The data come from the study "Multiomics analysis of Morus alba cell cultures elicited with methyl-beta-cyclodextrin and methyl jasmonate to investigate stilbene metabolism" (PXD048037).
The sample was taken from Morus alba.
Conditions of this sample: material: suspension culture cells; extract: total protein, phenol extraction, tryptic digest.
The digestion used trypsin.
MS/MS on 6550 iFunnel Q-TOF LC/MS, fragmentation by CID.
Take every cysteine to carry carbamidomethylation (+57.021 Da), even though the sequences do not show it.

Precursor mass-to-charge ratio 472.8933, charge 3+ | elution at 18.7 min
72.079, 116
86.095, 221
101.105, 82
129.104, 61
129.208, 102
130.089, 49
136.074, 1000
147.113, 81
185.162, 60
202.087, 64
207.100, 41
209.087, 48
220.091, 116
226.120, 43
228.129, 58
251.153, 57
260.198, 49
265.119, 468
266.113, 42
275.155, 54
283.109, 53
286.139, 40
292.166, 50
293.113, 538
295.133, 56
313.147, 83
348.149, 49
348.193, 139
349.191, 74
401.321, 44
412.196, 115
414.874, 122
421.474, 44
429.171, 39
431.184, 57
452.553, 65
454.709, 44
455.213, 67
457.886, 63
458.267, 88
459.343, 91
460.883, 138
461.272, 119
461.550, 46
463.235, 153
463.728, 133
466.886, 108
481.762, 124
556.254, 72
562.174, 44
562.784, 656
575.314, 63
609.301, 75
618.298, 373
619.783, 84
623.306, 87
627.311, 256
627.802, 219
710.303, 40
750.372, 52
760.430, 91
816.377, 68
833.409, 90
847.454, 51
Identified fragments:
147.113,y1+
348.193,y3+
461.272,y4+
575.314,y5+
833.409,y7+
562.784,y9++
627.311,y10++
293.113,b2+
129.104,y1-H2O+
816.377,y7-NH3+
618.298,y10-H2O++
348.149,b5-H2O++
265.119,a2+
466.886,precursor-H2O+++
292.166,internal YK
86.095,Imm-L/I
136.074,Imm-Y
Interpretation: YEYKEENLSNK (confidence 0.99)
Mods: none; Molecular formula: C62H93N15O23; Monoisotopic mass: 1415.6569 Da; Precursor mass error: +0.8 ppm; Bond coverage: 7 of 10; Observed mass: 1415.658 Da; Residues whose order the peaks leave open: Y3-K4, S9-N10